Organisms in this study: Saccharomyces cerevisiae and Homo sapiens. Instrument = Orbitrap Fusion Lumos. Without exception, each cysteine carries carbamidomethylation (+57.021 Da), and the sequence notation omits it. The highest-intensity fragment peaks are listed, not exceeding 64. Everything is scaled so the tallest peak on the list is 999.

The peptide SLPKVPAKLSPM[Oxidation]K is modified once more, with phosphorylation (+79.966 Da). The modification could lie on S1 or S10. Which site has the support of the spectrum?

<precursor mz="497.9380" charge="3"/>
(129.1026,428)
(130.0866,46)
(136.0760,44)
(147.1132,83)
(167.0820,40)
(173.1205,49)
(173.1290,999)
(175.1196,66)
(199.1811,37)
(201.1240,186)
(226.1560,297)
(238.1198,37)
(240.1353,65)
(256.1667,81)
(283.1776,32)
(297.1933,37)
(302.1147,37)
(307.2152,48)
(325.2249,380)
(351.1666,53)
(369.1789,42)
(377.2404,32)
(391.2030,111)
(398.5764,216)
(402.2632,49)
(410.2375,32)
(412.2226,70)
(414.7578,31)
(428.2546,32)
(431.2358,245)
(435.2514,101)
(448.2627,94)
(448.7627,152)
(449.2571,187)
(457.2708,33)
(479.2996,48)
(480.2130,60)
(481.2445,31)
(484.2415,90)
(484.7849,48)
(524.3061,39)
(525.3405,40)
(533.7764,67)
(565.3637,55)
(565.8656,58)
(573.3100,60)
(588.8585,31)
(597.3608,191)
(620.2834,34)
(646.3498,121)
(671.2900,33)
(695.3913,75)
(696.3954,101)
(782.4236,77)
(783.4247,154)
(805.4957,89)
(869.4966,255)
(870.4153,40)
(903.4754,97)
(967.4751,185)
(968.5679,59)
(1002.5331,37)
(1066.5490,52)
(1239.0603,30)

Judged by b(2)+ at 201.1240, y(11)++ at 646.3498 and y(8)+ at 967.4751, the fit is to S10 and not to S1. Site assignment: S10 (SLPKVPAKLS[Phospho]PM[Oxidation]K).

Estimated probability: 99%
Fragment annotation: y(1)+ at 147.1132; y(3)+ at 391.2030; y(5)+ at 671.2900; y(7)+ at 870.4153; y(8)+ at 967.4751; y(8)++ at 484.2415; y(9)+ at 1066.5490; y(9)++ at 533.7764; y(11)++ at 646.3498; y(11)+++ at 431.2358; b(2)+ at 201.1240; b(5)+ at 525.3405; y(1)-H2O+ at 129.1026; y(1)-NH3+ at 130.0866; y(5)-H3PO4+ at 573.3100; y(8)-H3PO4+ at 869.4966; y(8)-CH4SO+ at 903.4754; y(8)-H3PO4++ at 435.2514; y(9)-H3PO4+ at 968.5679; y(9)-CH4SO+ at 1002.5331; y(9)-H3PO4++ at 484.7849; y(11)-H3PO4++ at 597.3608; b(8)-H2O++ at 402.2632; a(2)+ at 173.1290; int PK at 226.1560; int PAK at 297.1933; int PKV at 325.2249